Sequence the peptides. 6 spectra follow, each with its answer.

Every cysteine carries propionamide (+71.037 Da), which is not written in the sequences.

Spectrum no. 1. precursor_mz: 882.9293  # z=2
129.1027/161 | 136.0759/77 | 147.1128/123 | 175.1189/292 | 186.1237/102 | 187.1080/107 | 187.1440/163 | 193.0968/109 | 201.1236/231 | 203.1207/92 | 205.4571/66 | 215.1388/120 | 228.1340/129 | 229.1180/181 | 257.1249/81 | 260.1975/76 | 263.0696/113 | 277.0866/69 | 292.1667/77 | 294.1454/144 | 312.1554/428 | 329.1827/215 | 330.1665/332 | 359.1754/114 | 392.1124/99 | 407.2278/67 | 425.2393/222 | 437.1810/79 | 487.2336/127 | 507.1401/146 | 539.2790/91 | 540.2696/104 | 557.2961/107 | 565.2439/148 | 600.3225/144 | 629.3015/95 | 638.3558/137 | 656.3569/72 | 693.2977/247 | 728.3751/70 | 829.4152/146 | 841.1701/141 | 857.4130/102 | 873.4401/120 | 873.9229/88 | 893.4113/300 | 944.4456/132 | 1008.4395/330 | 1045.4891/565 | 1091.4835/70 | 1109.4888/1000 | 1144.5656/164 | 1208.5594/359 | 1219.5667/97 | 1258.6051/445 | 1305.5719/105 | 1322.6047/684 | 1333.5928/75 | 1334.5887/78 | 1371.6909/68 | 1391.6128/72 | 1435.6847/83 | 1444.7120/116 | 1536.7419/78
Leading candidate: EVTINVTDSIQQM[+15.9949]DR (secure)
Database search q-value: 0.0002
Protein's organism: Homo sapiens
Peak labels:
129.1027/161 (none) | 136.0759/77 (none) | 147.1128/123 (none) | 175.1189/292 (y1) | 186.1237/102 (none) | 187.1080/107 (none) | 187.1440/163 (int. TI-CO) | 193.0968/109 (none) | 201.1236/231 (a2) | 203.1207/92 (none) | 205.4571/66 (none) | 215.1388/120 (int. TI) | 228.1340/129 (int. IN) | 229.1180/181 (b2) | 257.1249/81 (int. QQ) | 260.1975/76 (none) | 263.0696/113 (int. M[+15.9949]D) | 277.0866/69 (none) | 292.1667/77 (none) | 294.1454/144 (none) | 312.1554/428 (b3-H2O) | 329.1827/215 (int. TIN) | 330.1665/332 (b3) | 359.1754/114 (none) | 392.1124/99 (none) | 407.2278/67 (none) | 425.2393/222 (b4-H2O) | 437.1810/79 (y3) | 487.2336/127 (none) | 507.1401/146 (none) | 539.2790/91 (b5-H2O) | 540.2696/104 (b5-NH3) | 557.2961/107 (b5) | 565.2439/148 (y4) | 600.3225/144 (none) | 629.3015/95 (y5-CH4SO) | 638.3558/137 (b6-H2O) | 656.3569/72 (b6) | 693.2977/247 (y5) | 728.3751/70 (none) | 829.4152/146 (y7-CH4SO) | 841.1701/141 (none) | 857.4130/102 (none) | 873.4401/120 (none) | 873.9229/88 (parent-H2O 2+) | 893.4113/300 (y7) | 944.4456/132 (y8-CH4SO) | 1008.4395/330 (y8) | 1045.4891/565 (y9-CH4SO) | 1091.4835/70 (y9-H2O) | 1109.4888/1000 (y9) | 1144.5656/164 (y10-CH4SO) | 1208.5594/359 (y10) | 1219.5667/97 (none) | 1258.6051/445 (y11-CH4SO) | 1305.5719/105 (y11-NH3) | 1322.6047/684 (y11) | 1333.5928/75 (none) | 1334.5887/78 (none) | 1371.6909/68 (y12-CH4SO) | 1391.6128/72 (none) | 1435.6847/83 (y12) | 1444.7120/116 (none) | 1536.7419/78 (y13)

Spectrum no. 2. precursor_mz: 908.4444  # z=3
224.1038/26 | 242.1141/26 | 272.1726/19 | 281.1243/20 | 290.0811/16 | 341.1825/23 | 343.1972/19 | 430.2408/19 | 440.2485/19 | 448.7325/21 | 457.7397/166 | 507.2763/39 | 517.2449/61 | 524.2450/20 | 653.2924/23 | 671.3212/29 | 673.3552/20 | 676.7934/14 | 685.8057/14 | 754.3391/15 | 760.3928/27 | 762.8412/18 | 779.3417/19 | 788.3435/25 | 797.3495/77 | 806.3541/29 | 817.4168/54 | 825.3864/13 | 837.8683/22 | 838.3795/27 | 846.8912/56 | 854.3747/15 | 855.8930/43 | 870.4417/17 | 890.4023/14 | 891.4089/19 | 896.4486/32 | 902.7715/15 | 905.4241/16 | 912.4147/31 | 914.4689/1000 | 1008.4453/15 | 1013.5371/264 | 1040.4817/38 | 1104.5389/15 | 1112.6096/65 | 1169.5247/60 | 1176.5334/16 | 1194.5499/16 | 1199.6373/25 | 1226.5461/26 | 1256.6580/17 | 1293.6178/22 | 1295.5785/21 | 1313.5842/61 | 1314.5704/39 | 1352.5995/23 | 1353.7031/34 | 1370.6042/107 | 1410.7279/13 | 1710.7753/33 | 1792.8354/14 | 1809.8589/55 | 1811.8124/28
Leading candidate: KVDCPGPGSGAEGSGPGSVVPGSSGVGTPR (secure)
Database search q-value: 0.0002
Protein's organism: Homo sapiens
Peak labels:
224.1038/26 (int. PGS-H2O) | 242.1141/26 (int. PGS) | 272.1726/19 (y2) | 281.1243/20 (none) | 290.0811/16 (int. DC) | 341.1825/23 (int. PGSV) | 343.1972/19 (b3) | 430.2408/19 (y4) | 440.2485/19 (int. PGSVV) | 448.7325/21 (y10-H2O 2+) | 457.7397/166 (y10 2+) | 507.2763/39 (y11 2+) | 517.2449/61 (b4) | 524.2450/20 (none) | 653.2924/23 (none) | 671.3212/29 (b6) | 673.3552/20 (y7) | 676.7934/14 (b15-H2O 2+) | 685.8057/14 (b15 2+) | 754.3391/15 (b17-NH3 2+) | 760.3928/27 (y8) | 762.8412/18 (b17 2+) | 779.3417/19 (none) | 788.3435/25 (none) | 797.3495/77 (b18-H2O 2+) | 806.3541/29 (b18 2+) | 817.4168/54 (y9) | 825.3864/13 (b8) | 837.8683/22 (none) | 838.3795/27 (none) | 846.8912/56 (b19-H2O 2+) | 854.3747/15 (none) | 855.8930/43 (b19 2+) | 870.4417/17 (none) | 890.4023/14 (none) | 891.4089/19 (none) | 896.4486/32 (y10-H2O) | 902.7715/15 (parent-NH3 3+) | 905.4241/16 (b20 2+) | 912.4147/31 (b9) | 914.4689/1000 (y10) | 1008.4453/15 (none) | 1013.5371/264 (y11) | 1040.4817/38 (b11) | 1104.5389/15 (none) | 1112.6096/65 (y12) | 1169.5247/60 (b12) | 1176.5334/16 (none) | 1194.5499/16 (none) | 1199.6373/25 (y13) | 1226.5461/26 (b13) | 1256.6580/17 (y14) | 1293.6178/22 (none) | 1295.5785/21 (b14-H2O) | 1313.5842/61 (b14) | 1314.5704/39 (none) | 1352.5995/23 (b15-H2O) | 1353.7031/34 (y15) | 1370.6042/107 (b15) | 1410.7279/13 (y16) | 1710.7753/33 (b19) | 1792.8354/14 (b20-NH3) | 1809.8589/55 (b20) | 1811.8124/28 (none)

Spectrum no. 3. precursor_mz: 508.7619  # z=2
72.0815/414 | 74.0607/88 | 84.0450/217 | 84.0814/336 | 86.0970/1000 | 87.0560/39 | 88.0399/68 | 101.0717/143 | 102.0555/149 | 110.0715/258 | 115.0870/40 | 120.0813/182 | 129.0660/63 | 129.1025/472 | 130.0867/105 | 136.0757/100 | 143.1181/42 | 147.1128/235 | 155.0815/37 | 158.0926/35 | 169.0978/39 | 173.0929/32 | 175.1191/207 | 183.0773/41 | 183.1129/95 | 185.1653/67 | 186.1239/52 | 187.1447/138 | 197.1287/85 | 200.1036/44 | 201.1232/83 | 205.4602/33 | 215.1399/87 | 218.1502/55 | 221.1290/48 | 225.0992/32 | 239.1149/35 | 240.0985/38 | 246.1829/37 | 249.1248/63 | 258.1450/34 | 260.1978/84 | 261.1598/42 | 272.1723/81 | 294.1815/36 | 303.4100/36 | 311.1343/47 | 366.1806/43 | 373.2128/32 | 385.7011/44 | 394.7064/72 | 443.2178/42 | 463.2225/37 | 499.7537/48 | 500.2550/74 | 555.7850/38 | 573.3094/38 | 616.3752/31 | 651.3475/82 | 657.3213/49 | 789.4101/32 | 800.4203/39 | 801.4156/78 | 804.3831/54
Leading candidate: LDHTEVFR (probable)
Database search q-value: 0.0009
Protein's organism: Homo sapiens
Peak labels:
72.0815/414 (immonium V) | 74.0607/88 (immonium T) | 84.0450/217 (immonium E-H2O) | 84.0814/336 (none) | 86.0970/1000 (immonium L/I) | 87.0560/39 (none) | 88.0399/68 (immonium D) | 101.0717/143 (none) | 102.0555/149 (immonium E) | 110.0715/258 (immonium H) | 115.0870/40 (none) | 120.0813/182 (immonium F) | 129.0660/63 (none) | 129.1025/472 (none) | 130.0867/105 (none) | 136.0757/100 (none) | 143.1181/42 (none) | 147.1128/235 (none) | 155.0815/37 (none) | 158.0926/35 (y1-NH3) | 169.0978/39 (none) | 173.0929/32 (none) | 175.1191/207 (y1) | 183.0773/41 (none) | 183.1129/95 (none) | 185.1653/67 (none) | 186.1239/52 (none) | 187.1447/138 (none) | 197.1287/85 (none) | 200.1036/44 (none) | 201.1232/83 (a2) | 205.4602/33 (none) | 215.1399/87 (none) | 218.1502/55 (none) | 221.1290/48 (none) | 225.0992/32 (none) | 239.1149/35 (none) | 240.0985/38 (none) | 246.1829/37 (none) | 249.1248/63 (none) | 258.1450/34 (none) | 260.1978/84 (none) | 261.1598/42 (none) | 272.1723/81 (none) | 294.1815/36 (none) | 303.4100/36 (none) | 311.1343/47 (none) | 366.1806/43 (b3) | 373.2128/32 (none) | 385.7011/44 (y6-H2O 2+) | 394.7064/72 (y6 2+) | 443.2178/42 (y7-H2O 2+) | 463.2225/37 (none) | 499.7537/48 (parent-H2O 2+) | 500.2550/74 (parent-NH3 2+) | 555.7850/38 (none) | 573.3094/38 (none) | 616.3752/31 (none) | 651.3475/82 (y5) | 657.3213/49 (none) | 789.4101/32 (none) | 800.4203/39 (none) | 801.4156/78 (none) | 804.3831/54 (none)

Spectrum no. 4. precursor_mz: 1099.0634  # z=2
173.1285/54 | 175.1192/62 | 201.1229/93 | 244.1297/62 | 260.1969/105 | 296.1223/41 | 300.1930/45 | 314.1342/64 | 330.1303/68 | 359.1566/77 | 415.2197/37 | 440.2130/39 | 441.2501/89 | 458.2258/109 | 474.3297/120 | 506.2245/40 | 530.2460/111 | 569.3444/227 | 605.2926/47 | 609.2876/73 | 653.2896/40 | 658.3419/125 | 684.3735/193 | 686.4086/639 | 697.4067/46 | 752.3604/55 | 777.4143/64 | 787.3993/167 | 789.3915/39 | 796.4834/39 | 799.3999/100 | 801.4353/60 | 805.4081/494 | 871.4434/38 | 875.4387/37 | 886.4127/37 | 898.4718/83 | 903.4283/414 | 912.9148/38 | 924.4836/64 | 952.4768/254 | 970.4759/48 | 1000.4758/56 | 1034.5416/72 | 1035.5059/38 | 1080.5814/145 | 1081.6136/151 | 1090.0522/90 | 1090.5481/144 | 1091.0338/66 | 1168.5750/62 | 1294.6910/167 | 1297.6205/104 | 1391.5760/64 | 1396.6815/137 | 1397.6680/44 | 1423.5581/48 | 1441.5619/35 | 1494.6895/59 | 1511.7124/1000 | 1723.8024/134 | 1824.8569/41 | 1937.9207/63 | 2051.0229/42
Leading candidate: RVNSASSSNPPAEVDPDTILK (secure)
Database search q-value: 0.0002
Protein's organism: Homo sapiens
Peak labels:
173.1285/54 (none) | 175.1192/62 (none) | 201.1229/93 (none) | 244.1297/62 (none) | 260.1969/105 (y2) | 296.1223/41 (int. PDT-H2O) | 300.1930/45 (none) | 314.1342/64 (int. PDT) | 330.1303/68 (none) | 359.1566/77 (none) | 415.2197/37 (none) | 440.2130/39 (none) | 441.2501/89 (none) | 458.2258/109 (none) | 474.3297/120 (y4) | 506.2245/40 (none) | 530.2460/111 (none) | 569.3444/227 (none) | 605.2926/47 (none) | 609.2876/73 (int. PPAEVD) | 653.2896/40 (none) | 658.3419/125 (none) | 684.3735/193 (none) | 686.4086/639 (y6) | 697.4067/46 (none) | 752.3604/55 (none) | 777.4143/64 (none) | 787.3993/167 (none) | 789.3915/39 (b8) | 796.4834/39 (none) | 799.3999/100 (none) | 801.4353/60 (y7) | 805.4081/494 (none) | 871.4434/38 (none) | 875.4387/37 (a9) | 886.4127/37 (b9-NH3) | 898.4718/83 (none) | 903.4283/414 (b9) | 912.9148/38 (b18 2+) | 924.4836/64 (none) | 952.4768/254 (none) | 970.4759/48 (none) | 1000.4758/56 (b10) | 1034.5416/72 (none) | 1035.5059/38 (none) | 1080.5814/145 (none) | 1081.6136/151 (none) | 1090.0522/90 (parent-H2O 2+) | 1090.5481/144 (parent-NH3 2+) | 1091.0338/66 (none) | 1168.5750/62 (b12) | 1294.6910/167 (y12) | 1297.6205/104 (b13) | 1391.5760/64 (none) | 1396.6815/137 (b14) | 1397.6680/44 (none) | 1423.5581/48 (none) | 1441.5619/35 (none) | 1494.6895/59 (b15-NH3) | 1511.7124/1000 (b15) | 1723.8024/134 (b17) | 1824.8569/41 (b18) | 1937.9207/63 (b19) | 2051.0229/42 (b20)

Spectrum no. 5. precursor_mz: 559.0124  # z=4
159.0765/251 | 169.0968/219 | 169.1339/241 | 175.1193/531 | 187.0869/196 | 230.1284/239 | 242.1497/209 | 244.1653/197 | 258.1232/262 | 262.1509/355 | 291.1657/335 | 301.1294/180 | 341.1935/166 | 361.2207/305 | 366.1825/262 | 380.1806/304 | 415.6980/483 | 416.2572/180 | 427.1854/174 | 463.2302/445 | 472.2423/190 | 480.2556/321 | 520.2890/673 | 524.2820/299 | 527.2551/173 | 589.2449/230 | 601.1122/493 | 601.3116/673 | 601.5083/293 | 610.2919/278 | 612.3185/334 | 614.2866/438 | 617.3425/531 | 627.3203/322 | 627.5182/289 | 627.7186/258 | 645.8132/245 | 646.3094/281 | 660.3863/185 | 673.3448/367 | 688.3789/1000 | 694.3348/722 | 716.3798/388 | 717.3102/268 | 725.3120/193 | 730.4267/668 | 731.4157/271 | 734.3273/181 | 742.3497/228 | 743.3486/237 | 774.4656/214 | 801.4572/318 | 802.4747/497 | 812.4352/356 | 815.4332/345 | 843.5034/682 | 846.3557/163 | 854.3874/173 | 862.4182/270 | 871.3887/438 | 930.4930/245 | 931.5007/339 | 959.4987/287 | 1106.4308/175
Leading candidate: AWDKESEPAEEVKQEADSGK (probable)
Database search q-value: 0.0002
Protein's organism: Homo sapiens
Peak labels:
159.0765/251 (none) | 169.0968/219 (none) | 169.1339/241 (none) | 175.1193/531 (none) | 187.0869/196 (none) | 230.1284/239 (a2) | 242.1497/209 (none) | 244.1653/197 (none) | 258.1232/262 (b2) | 262.1509/355 (none) | 291.1657/335 (y3) | 301.1294/180 (none) | 341.1935/166 (none) | 361.2207/305 (none) | 366.1825/262 (none) | 380.1806/304 (none) | 415.6980/483 (none) | 416.2572/180 (none) | 427.1854/174 (none) | 463.2302/445 (y13 3+) | 472.2423/190 (y9-H2O 2+) | 480.2556/321 (none) | 520.2890/673 (none) | 524.2820/299 (none) | 527.2551/173 (none) | 589.2449/230 (y6-NH3) | 601.1122/493 (none) | 601.3116/673 (none) | 601.5083/293 (none) | 610.2919/278 (y11 2+) | 612.3185/334 (none) | 614.2866/438 (none) | 617.3425/531 (none) | 627.3203/322 (none) | 627.5182/289 (none) | 627.7186/258 (none) | 645.8132/245 (y12 2+) | 646.3094/281 (y12 2+ iso1) | 660.3863/185 (none) | 673.3448/367 (none) | 688.3789/1000 (none) | 694.3348/722 (y13 2+) | 716.3798/388 (none) | 717.3102/268 (b6) | 725.3120/193 (none) | 730.4267/668 (none) | 731.4157/271 (none) | 734.3273/181 (y7) | 742.3497/228 (none) | 743.3486/237 (none) | 774.4656/214 (none) | 801.4572/318 (none) | 802.4747/497 (none) | 812.4352/356 (none) | 815.4332/345 (none) | 843.5034/682 (none) | 846.3557/163 (b7) | 854.3874/173 (none) | 862.4182/270 (y8) | 871.3887/438 (none) | 930.4930/245 (none) | 931.5007/339 (none) | 959.4987/287 (none) | 1106.4308/175 (none)

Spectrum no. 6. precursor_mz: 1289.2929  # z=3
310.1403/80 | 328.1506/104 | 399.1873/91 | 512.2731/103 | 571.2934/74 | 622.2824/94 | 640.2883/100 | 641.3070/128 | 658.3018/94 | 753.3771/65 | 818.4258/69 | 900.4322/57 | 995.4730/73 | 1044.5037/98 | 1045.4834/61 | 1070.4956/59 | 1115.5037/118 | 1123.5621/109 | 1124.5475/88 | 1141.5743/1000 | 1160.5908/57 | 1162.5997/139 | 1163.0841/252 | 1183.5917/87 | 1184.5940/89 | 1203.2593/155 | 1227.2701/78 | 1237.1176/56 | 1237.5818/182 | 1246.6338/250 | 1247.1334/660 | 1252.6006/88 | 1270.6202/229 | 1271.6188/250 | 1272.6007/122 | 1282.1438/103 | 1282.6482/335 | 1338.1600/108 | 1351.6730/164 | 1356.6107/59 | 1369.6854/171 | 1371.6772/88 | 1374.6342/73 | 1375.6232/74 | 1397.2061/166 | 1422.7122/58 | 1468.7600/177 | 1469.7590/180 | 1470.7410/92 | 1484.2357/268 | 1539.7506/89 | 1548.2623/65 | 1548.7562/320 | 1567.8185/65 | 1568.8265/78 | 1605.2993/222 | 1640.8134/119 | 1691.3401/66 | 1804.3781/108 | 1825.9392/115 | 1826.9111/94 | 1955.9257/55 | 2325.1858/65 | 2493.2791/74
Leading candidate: STAPETAIECTQAPAPASEDEKVVVEPPEGEEKVEK (probable)
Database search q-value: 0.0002
Protein's organism: Homo sapiens
Peak labels:
310.1403/80 (int. PET-H2O) | 328.1506/104 (int. PET) | 399.1873/91 (int. TAPE) | 512.2731/103 (int. PETAI) | 571.2934/74 (y10 2+) | 622.2824/94 (none) | 640.2883/100 (b7-H2O) | 641.3070/128 (none) | 658.3018/94 (b7) | 753.3771/65 (b8-H2O) | 818.4258/69 (y7) | 900.4322/57 (b9) | 995.4730/73 (none) | 1044.5037/98 (y9) | 1045.4834/61 (none) | 1070.4956/59 (none) | 1115.5037/118 (none) | 1123.5621/109 (y10-H2O) | 1124.5475/88 (y10-NH3) | 1141.5743/1000 (y10) | 1160.5908/57 (none) | 1162.5997/139 (y21 2+) | 1163.0841/252 (none) | 1183.5917/87 (none) | 1184.5940/89 (none) | 1203.2593/155 (none) | 1227.2701/78 (none) | 1237.1176/56 (none) | 1237.5818/182 (none) | 1246.6338/250 (y23 2+) | 1247.1334/660 (y23 2+ iso1) | 1252.6006/88 (y11-H2O) | 1270.6202/229 (y11) | 1271.6188/250 (y11 iso1) | 1272.6007/122 (none) | 1282.1438/103 (y24 2+) | 1282.6482/335 (none) | 1338.1600/108 (none) | 1351.6730/164 (y12-H2O) | 1356.6107/59 (b13-H2O) | 1369.6854/171 (y12) | 1371.6772/88 (none) | 1374.6342/73 (b13) | 1375.6232/74 (none) | 1397.2061/166 (none) | 1422.7122/58 (none) | 1468.7600/177 (y13) | 1469.7590/180 (y13 iso1) | 1470.7410/92 (none) | 1484.2357/268 (none) | 1539.7506/89 (y28-NH3 2+) | 1548.2623/65 (y28 2+) | 1548.7562/320 (none) | 1567.8185/65 (y14) | 1568.8265/78 (y14 iso1) | 1605.2993/222 (none) | 1640.8134/119 (none) | 1691.3401/66 (none) | 1804.3781/108 (none) | 1825.9392/115 (none) | 1826.9111/94 (none) | 1955.9257/55 (none) | 2325.1858/65 (none) | 2493.2791/74 (none)

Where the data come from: The sample was taken from Homo sapiens. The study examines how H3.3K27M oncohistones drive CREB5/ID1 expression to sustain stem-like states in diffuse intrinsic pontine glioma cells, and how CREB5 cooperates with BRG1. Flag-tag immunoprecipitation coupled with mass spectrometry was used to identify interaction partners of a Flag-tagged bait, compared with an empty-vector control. The sample: material: anti-Flag immunoprecipitate from whole-cell lysate; extract: Flag affinity pull-down, SDS-PAGE gel bands. Digestion enzyme: trypsin. MS/MS on Q Exactive HF, fragmentation by HCD.